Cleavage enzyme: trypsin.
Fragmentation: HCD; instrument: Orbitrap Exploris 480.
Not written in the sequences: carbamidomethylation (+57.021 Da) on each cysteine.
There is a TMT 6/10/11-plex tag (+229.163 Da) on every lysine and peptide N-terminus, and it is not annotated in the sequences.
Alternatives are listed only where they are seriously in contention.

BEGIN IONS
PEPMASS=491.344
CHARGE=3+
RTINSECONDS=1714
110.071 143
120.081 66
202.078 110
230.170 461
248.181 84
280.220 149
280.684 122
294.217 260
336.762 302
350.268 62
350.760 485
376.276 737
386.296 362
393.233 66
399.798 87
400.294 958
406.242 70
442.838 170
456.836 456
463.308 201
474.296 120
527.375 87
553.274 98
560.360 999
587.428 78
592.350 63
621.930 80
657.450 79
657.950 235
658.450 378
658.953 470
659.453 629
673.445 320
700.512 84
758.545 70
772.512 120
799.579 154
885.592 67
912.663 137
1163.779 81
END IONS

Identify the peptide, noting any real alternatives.
  KIVLPSK (0.99)

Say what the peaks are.
230.170 → intact tag
280.684 → y3++
294.217 → b1++
350.760 → b2++
376.276 → y1
400.294 → b3++
456.836 → b4++
463.308 → y2
560.360 → y3
587.428 → b1
673.445 → y4
700.512 → b2
772.512 → y5
799.579 → b3
885.592 → y6
912.663 → b4